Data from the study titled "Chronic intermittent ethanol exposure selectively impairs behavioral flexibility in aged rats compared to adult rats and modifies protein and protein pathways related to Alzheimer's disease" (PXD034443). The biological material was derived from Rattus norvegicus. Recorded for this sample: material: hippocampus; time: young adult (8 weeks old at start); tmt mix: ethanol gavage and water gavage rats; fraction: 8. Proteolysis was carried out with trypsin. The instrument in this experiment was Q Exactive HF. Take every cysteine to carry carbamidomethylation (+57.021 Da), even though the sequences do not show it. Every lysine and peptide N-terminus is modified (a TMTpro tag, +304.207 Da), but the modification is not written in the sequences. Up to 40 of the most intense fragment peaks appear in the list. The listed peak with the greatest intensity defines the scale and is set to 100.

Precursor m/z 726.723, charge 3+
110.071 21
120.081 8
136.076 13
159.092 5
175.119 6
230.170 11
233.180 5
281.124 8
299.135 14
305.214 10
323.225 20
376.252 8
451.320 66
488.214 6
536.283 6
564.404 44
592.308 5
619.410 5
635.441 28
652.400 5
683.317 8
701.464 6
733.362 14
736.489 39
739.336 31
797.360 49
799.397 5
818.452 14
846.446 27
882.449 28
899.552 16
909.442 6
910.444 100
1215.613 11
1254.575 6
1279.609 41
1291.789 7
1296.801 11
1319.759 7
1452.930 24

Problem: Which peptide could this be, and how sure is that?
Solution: ACM[+15.9949]GGLPSNAYTAIK, 0.99

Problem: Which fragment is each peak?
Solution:
136.076: immonium Y
281.124: int. PSN-H2O
299.135: int. PSN
305.214: whole tag
376.252: b1
451.320: y1
536.283: b2
564.404: y2
635.441: y3
683.317: b3
733.362: b5-CH4SO
736.489: y4
797.360: b5
846.446: b6-CH4SO
882.449: a6
899.552: y5
910.444: b6
1215.613: b10-CH4SO
1279.609: b10

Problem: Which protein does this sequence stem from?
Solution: Cathepsin F (Ctsf, Q499S6), residues 310 to 324.

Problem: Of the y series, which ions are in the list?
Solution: y1, y2, y3, y4 and y5.

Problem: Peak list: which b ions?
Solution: b1, b2, b3, b5, b6 and b10.

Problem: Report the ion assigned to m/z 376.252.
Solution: m/z 376.252 corresponds to b1, i.e. the first residue (A), charge 1+.